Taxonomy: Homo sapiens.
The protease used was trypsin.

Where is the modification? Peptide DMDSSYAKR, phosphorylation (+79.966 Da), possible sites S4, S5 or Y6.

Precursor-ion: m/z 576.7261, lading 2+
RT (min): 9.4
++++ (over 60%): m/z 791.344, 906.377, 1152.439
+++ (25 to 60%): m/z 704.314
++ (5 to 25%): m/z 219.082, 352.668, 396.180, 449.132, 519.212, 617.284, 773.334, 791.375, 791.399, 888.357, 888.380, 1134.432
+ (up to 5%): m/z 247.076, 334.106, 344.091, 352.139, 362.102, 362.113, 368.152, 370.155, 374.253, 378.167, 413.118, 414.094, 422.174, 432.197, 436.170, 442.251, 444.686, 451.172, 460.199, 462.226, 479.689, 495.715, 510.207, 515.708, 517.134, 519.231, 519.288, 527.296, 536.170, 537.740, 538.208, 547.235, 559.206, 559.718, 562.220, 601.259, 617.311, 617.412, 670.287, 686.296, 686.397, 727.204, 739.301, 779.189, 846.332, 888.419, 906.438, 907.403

The modification is assigned to Y6: DMDSSY(+79.97)AKR. Placement on Y6 fits b5 at 536.170 and y4 at 617.284; placement on S5 does not. Putting the modification on Y6 matches b4 at 449.132, y4 at 617.284 and y5 at 704.314; putting it on S4 does not.

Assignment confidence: 99%
Identified fragments:
906.377	y7
1152.439	prec
791.344	y6
704.314	y5
617.284	y4
888.357	y7-H2O
519.212	y8++
449.132	b4
219.082	a2
773.334	y6-H2O
396.180	y6++
374.253	y3
444.686	y7-H2O++
362.102	b3
247.076	b2
779.189	b6
686.296	y5-H2O
344.091	b3-H2O
536.170	b5
334.106	a3
510.207	y8-H2O++